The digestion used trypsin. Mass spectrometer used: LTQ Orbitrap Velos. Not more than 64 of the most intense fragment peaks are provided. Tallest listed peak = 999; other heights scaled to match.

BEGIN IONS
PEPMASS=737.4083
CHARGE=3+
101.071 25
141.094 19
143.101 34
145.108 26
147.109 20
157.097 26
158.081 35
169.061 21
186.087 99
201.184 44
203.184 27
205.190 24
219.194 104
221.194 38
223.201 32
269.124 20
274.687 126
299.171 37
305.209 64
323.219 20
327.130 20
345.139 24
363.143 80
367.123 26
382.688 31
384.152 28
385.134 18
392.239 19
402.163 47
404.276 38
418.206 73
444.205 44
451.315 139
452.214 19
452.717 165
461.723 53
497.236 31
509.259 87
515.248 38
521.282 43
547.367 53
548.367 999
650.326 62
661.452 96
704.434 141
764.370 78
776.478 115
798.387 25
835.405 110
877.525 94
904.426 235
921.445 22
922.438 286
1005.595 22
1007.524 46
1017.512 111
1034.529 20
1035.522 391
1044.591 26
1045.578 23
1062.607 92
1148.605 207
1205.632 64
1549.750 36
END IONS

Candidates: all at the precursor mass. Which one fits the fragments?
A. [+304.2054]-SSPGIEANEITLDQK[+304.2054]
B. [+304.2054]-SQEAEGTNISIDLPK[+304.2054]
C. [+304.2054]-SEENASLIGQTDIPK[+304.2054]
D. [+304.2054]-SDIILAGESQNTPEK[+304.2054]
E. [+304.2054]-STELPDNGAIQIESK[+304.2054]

Result: C, [+304.2054]-SEENASLIGQTDIPK[+304.2054].

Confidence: high
Assignments: 548.367 is y2; 1035.522 is b7; 922.438 is b6; 904.426 is b6-H2O; 1148.605 is b8; 451.315 is y1; 274.687 is y2++; 776.478 is y4; 1017.512 is b7-H2O; 835.405 is b5; 186.087 is internal NA; 661.452 is y3; 877.525 is y5; 1062.607 is y7; 764.370 is b4; 305.209 is cleaved tag; 1205.632 is b9; 650.326 is b3; 402.163 is internal ENAS; 1007.524 is a7; 521.282 is b2; 299.171 is internal IGQ; 1549.750 is b12; 1044.591 is y7-H2O; 101.071 is imm Q; 345.139 is internal QTD; 1045.578 is y7-NH3; 327.130 is internal QTD-H2O; 392.239 is b1